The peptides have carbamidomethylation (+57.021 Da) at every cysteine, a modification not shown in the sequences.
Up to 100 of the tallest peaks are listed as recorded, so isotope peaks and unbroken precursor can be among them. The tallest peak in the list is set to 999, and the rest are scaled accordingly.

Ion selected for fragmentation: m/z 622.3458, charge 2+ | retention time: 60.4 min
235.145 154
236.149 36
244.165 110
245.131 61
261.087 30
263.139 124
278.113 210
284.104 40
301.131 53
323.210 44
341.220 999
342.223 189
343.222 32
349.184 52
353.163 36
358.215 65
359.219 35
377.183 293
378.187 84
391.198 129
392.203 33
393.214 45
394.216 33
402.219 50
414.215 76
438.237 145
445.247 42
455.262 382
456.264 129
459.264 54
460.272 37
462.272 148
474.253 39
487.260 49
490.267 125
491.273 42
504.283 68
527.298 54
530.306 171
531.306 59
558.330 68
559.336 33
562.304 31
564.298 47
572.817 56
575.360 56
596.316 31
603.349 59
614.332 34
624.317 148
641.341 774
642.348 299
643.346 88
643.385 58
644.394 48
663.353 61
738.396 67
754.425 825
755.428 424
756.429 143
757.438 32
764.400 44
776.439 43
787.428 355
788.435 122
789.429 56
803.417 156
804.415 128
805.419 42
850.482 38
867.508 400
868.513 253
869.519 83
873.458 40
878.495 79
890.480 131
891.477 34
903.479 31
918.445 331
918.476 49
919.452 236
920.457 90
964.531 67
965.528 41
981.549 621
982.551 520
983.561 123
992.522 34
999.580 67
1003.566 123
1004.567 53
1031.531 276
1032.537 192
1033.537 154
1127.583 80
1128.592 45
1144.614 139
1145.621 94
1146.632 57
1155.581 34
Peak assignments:
a2: 235.145
a2 isotope: 236.149
y2: 244.165
b2-H2O: 245.131
b2: 263.139
internal YN: 278.113
internal WN: 301.131
y3-H2O: 323.210
y3: 341.220
y3 isotope: 342.223
a3: 349.184
b3: 377.183
b3 isotope: 378.187
internal YNL: 391.198
internal YNL isotope: 392.203
internal LWN: 414.215
y4-NH3: 438.237
y4: 455.262
y4 isotope: 456.264
a4: 462.272
b4: 490.267
b4 isotope: 491.273
internal YNLL: 504.283
internal NLLW: 527.298
y9-NH3^2+: 564.298
y9^2+: 572.817
a5: 575.360
b5: 603.349
y5-NH3: 624.317
y5: 641.341
y5 isotope: 642.348
y5 2nd isotope: 643.346
y6: 754.425
y6 isotope: 755.428
y6 2nd isotope: 756.429
y6 3rd isotope: 757.438
b6: 789.429
y7-NH3: 850.482
y7: 867.508
y7 isotope: 868.513
y7 2nd isotope: 869.519
b7: 903.479
y8-NH3: 964.531
y8-NH3 isotope: 965.528
y8: 981.549
y8 isotope: 982.551
y8 2nd isotope: 983.561
y9-NH3: 1127.583
y9-NH3 isotope: 1128.592
y9: 1144.614
y9 isotope: 1145.621
y9 2nd isotope: 1146.632
Suggested sequence: VYNLLWNPPK
Estimated probability: 99%
Modified residues: none
Calculated mass: 1242.6761 Da
Precursor error: +0.8 ppm
Share of listed intensity explained: 70%
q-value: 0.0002
Order not fixed by the main ion series: P9-K10

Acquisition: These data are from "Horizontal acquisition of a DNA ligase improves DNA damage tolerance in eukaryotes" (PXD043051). Species sampled: Adineta vaga. Experimental condition: material: whole animal soluble protein extract. Digestion was done with trypsin. Instrument used: timsTOF Pro.